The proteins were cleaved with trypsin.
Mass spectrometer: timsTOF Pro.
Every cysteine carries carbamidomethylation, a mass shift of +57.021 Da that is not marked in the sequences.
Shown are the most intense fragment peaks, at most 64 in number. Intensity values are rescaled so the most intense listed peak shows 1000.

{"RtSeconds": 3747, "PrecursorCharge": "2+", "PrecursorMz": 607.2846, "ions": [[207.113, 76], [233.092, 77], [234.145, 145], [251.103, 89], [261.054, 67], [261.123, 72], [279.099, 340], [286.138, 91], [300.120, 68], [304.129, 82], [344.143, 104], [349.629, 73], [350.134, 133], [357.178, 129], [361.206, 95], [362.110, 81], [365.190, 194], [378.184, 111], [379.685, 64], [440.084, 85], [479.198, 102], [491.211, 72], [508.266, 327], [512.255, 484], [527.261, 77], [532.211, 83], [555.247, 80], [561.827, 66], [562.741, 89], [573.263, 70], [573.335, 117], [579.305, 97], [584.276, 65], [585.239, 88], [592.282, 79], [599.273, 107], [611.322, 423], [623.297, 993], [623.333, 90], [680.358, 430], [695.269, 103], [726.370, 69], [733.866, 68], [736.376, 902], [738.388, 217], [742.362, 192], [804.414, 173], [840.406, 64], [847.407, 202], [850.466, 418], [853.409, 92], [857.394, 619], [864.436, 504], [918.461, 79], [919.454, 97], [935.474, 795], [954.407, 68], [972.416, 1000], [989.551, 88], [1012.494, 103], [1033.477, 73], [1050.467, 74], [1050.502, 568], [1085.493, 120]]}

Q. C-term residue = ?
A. The residue is lysine (K).

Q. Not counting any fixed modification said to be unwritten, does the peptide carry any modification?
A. Nope.

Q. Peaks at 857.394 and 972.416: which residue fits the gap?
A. Peak-to-peak difference 115.022; matches aspartate (D), residue mass 115.027.

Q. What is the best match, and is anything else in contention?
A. AGIDDMVFMSK
Chance of being right: 99%

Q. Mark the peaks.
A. y2 at 234.145, GID internal at 286.138, IDD internal at 344.143, b4 at 357.178, y3 at 365.190, MVF internal at 378.184, y4 at 512.255, b6-H2O at 585.239, y5 at 611.322, y6 at 742.362, y7 at 857.394, y8-H2O at 954.407, y8 at 972.416, y9 at 1085.493